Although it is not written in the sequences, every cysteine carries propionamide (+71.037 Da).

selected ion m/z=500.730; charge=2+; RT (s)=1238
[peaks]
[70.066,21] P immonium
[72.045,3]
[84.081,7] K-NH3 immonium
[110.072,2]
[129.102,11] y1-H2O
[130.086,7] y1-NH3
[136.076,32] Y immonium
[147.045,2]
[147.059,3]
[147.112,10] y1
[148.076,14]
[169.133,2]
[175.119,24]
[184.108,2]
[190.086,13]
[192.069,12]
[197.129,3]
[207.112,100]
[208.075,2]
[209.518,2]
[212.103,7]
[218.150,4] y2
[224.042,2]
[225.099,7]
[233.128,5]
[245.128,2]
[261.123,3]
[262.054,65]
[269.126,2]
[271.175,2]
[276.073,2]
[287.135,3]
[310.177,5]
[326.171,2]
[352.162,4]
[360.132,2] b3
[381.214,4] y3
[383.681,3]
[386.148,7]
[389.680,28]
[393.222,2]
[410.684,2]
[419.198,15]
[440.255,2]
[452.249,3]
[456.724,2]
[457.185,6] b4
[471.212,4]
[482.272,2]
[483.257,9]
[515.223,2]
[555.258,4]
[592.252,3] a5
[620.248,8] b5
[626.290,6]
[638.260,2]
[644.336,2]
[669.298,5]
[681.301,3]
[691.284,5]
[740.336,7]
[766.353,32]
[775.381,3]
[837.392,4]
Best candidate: ANCPYYAK (prob. 95%)
Modified residues: only the fixed ones; Calculated monoisotopic mass: 999.4484 Da; Backbone bonds with an ion: 5 of 7; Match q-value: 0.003; Protein's organism: Mus musculus; Measured neutral mass: 999.445 Da; Residues whose order the peaks leave open: A1-C3

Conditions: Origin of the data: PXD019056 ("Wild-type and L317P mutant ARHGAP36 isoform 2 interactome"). The biological source of the sample is Mus musculus. Experimental condition: strain: NIH-3T3; material: fibroblast cells; treatment: retroviral transduction of ARHGAP36-LAP; time: 24 hours after transduction; medium: DMEM with 10% calf serum; extract: LAP tandem affinity purification (anti-GFP and S-protein beads), on-bead digest. The digestion used trypsin.